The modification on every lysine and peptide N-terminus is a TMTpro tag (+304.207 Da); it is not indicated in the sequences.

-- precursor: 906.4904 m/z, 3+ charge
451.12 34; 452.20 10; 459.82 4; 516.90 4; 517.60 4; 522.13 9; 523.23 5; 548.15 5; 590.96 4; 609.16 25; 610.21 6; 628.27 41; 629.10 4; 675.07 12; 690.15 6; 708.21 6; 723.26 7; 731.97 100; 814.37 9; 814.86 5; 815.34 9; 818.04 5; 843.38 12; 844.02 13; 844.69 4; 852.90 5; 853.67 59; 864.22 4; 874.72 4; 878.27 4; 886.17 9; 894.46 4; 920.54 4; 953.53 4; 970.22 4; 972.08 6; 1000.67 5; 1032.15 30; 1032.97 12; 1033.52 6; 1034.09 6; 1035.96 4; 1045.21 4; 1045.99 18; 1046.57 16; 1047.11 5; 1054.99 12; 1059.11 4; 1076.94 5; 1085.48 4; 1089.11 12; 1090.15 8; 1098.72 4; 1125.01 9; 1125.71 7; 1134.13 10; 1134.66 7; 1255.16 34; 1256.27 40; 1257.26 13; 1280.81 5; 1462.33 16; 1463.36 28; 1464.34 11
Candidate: ADQAQTLGPYIPGEYTVSAK
Estimated confidence: 99%
Modifications: only the fixed ones; Molecular formula: C110[13C]14H195N25[15N]4O38; Monoisotopic mass: 2716.4569 Da; Precursor mass error: -2.8 ppm; Explained intensity: 46%; Bonds covered: 9 of 19; Observed mass: 2716.449 Da; Residues whose order the peaks leave open: A1-Q5, T6-L7, P9-Y10, P12-T16
Marked peaks:
- 451.12: y1+
- 522.13: y2+
- 609.16: y3+
- 708.21: y4+
- 628.27: y9++
- 814.86: y12++
- 843.38: y13++
- 818.04: b5+
- 1032.15: b7+
- 675.07: b10++
- 731.97: b11++
- 1054.99: b17++
- 1134.13: b19++
- 864.22: b14-H2O++
- 1045.99: b17-H2O++
- 1125.01: b19-H2O++
- 452.20: y1+ isotope
- 610.21: y3+ isotope
- 1032.97: b7+ isotope

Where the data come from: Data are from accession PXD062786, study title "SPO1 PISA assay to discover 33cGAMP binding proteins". The sample was prepared from Bacillus phage SPO1. The digest was prepared with trypsin. How were the spectra acquired? On Orbitrap Eclipse, using CID. Fragment m/z values are accurate only to about 0.5.